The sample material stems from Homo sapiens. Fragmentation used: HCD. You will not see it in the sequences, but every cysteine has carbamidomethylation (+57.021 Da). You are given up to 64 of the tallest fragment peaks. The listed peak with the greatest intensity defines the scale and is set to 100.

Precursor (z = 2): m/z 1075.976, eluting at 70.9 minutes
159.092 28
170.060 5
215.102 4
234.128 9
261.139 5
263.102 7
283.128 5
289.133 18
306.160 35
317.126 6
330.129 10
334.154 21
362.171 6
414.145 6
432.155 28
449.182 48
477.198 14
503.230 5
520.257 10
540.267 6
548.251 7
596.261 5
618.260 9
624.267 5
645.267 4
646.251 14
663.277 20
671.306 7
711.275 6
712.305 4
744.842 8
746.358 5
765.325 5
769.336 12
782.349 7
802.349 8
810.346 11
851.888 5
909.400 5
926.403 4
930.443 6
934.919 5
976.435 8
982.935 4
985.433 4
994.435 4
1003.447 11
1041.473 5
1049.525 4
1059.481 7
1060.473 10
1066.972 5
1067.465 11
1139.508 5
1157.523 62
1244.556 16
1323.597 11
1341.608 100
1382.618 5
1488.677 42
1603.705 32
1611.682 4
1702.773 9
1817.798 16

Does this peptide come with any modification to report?
The answer is no.

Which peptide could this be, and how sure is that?
WFDVDFPSPGPHGGDKETY (confidence 0.99)

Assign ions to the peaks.
1341.608,y13
1157.523,y11
449.182,b3
1488.677,y14
306.160,a2
1603.705,y15
159.092,immonium W
334.154,b2
663.277,b5
1817.798,y17
1244.556,y12
477.198,internal FDVD
769.336,y7
810.346,b6
1323.597,y13-H2O
1067.465,precursor-NH3++
1003.447,y9
330.129,internal DVD
1060.473,y10
520.257,a4
1702.773,y16
744.842,y14++
802.349,y15++
548.251,b4
671.306,y13++
782.349,a6
263.102,internal FD
540.267,y4
362.171,internal FDV
1382.618,b12
909.400,y17++
1066.972,precursor-H2O++
851.888,y16++
1139.508,y11-H2O
934.919,b17++
283.128,y2
985.433,b18++
215.102,internal DV
645.267,b5-H2O
994.435,b8
926.403,b17-NH3++
1611.682,b15
982.935,y18++

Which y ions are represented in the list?
y2, y4, y7, y9, y10, y11, y12, y13, y14, y15, y16, y17 and y18.